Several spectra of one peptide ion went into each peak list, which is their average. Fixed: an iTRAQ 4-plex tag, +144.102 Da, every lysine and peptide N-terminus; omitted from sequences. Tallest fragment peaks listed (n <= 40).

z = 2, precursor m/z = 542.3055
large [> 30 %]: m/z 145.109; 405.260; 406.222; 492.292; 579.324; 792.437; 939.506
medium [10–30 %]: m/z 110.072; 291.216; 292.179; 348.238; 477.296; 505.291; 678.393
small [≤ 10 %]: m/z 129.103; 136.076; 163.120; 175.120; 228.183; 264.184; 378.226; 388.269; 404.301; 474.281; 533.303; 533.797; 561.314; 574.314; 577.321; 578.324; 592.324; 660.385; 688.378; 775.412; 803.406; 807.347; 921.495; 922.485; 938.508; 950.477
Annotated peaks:
579.324: y5
145.109: intact tag
492.292: y4
406.222: b2
792.437: y7
405.260: y3
505.291: b3
291.216: y1
678.393: y6
477.296: a3
292.179: b1
348.238: y2
264.184: a1
533.797: precursor-NH3^2
574.314: b4-H2O
533.303: precursor-H2O^2
561.314: y5-H2O
592.324: b4
378.226: a2
474.281: y4-H2O
660.385: y6-H2O
ID: FNVSSGGK [99%]
PTMs: only the fixed ones
Elemental formula: C42[13C]6H78N12[15N]2O14
Bonds covered: 7 of 7

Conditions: Sample source (organism): Plasmodium falciparum. Fragmentation technique: HCD.